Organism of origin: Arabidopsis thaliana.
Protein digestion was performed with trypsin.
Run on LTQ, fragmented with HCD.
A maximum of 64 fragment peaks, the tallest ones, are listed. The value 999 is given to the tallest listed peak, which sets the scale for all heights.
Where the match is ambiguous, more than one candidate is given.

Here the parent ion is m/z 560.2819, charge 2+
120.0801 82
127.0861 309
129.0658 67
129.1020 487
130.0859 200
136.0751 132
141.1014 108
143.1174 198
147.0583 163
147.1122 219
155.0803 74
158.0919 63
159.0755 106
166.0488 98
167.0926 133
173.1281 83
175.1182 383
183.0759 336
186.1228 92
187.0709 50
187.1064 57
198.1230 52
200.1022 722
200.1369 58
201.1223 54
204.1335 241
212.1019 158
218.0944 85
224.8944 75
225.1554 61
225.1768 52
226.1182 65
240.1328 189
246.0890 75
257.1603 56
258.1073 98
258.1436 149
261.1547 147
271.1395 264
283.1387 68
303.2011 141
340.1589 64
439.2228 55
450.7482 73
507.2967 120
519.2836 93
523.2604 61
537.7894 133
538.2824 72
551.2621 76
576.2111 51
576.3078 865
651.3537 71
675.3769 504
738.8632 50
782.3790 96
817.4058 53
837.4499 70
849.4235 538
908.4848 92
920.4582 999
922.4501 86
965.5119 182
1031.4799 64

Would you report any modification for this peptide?
Yes, it is modified: propionamide on C4.

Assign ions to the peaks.
158.0919 y1-NH3
159.0755 GT internal
175.1182 y1
183.0759 b2-NH3
187.1064 SV internal
200.1022 b2
218.0944 AC(+71.04)-CO internal
246.0890 AC(+71.04) internal
257.1603 y2-NH3
271.1395 b3
519.2836 y5
576.3078 y6
675.3769 y7
849.4235 y8
920.4582 y9

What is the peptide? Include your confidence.
AQAC(+71.04)VGGTSVR, probability 90%

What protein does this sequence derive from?
Eukaryotic initiation factor 4A-3 (TIF4A-3, Q9CAI7), residues 140 to 150; the same sequence is also encoded elsewhere (other genes: 1).